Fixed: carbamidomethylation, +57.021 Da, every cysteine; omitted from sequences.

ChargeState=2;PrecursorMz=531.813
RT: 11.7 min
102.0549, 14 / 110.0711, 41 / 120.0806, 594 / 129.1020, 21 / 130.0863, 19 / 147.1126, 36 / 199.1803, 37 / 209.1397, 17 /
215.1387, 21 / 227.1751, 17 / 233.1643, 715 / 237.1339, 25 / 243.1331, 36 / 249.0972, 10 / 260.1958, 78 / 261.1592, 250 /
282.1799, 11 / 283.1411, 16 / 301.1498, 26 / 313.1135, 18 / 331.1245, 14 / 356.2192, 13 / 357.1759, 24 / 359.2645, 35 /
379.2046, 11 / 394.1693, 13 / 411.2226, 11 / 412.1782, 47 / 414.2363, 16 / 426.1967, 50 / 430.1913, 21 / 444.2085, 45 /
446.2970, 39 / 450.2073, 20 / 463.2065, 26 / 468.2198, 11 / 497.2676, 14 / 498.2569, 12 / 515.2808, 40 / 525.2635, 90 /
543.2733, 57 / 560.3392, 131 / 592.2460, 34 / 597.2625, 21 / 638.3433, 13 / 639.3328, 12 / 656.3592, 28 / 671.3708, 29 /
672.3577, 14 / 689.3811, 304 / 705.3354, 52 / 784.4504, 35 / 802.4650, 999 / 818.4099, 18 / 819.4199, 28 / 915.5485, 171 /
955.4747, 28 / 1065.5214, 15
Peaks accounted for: 147.1126 -> y1 +K | 260.1958 -> y2 +L | 359.2645 -> y3 +V | 446.2970 -> y4 +S | 560.3392 -> y5 +N | 689.3811 -> y6 +E | 802.4650 -> y7 +L | 915.5485 -> y8 +L | 261.1592 -> b2 +FL | 129.1020 -> y1-H2O | 130.0863 -> y1-NH3 | 215.1387 -> y4-NH3++ | 671.3708 -> y6-H2O | 672.3577 -> y6-NH3 | 784.4504 -> y7-H2O | 233.1643 -> a2 | 199.1803 -> internal LL-CO | 227.1751 -> internal LL | 243.1331 -> internal LE | 283.1411 -> internal NSV-H2O | 301.1498 -> internal NSV | 313.1135 -> internal ENS-H2O | 331.1245 -> internal ENS | 356.2192 -> internal LLE | 357.1759 -> internal LEN | 414.2363 -> internal NSVL | 430.1913 -> internal ENSV | 444.2085 -> internal LENS | 102.0549 -> imm E | 120.0806 -> imm F
Ranked matches:
  FLLENSVLK: 0.99
Mods: none
Chemical formula: C50H83N11O14
Calculated mass: 1061.6121 Da
Explained intensity: 83%
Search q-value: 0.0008
Order not shown by the fragments: none

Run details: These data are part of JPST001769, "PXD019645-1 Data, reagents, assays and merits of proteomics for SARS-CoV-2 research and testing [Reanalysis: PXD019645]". Digested with trypsin. MS instrument: Orbitrap Fusion Lumos.